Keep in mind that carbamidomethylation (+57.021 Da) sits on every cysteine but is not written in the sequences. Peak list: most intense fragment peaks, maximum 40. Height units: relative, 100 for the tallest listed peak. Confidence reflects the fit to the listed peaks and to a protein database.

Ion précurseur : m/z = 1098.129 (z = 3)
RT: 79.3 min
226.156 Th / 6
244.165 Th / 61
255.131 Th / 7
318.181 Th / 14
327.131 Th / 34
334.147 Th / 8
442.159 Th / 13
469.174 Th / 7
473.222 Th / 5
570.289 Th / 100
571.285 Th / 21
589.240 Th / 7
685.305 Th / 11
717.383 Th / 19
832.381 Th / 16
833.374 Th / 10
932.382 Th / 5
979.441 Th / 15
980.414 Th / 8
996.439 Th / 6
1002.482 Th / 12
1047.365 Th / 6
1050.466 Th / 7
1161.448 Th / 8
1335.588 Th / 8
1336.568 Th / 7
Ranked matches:
#1 FGIAGSGM[Oxidation]HCNM[Oxidation]SLFDAEGNNAFFDPNDPK - 60%
Peak identities:
y2-H2O 226.156
y2 244.165
b3 318.181
int(DPN) 327.131
int(DPND) 442.159
y5 570.289
y6 685.305
y7 832.381
y8 979.441
y12 1335.588

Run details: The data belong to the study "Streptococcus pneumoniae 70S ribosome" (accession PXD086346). Sample organism: Streptococcus pneumoniae TIGR4. Sample conditions: strain: TIGR4; material: purified 70S ribosome; extract: in-gel trypsin digest, three gel slices. Proteins were proteolysed with trypsin. Instrument for these spectra: Q Exactive HF.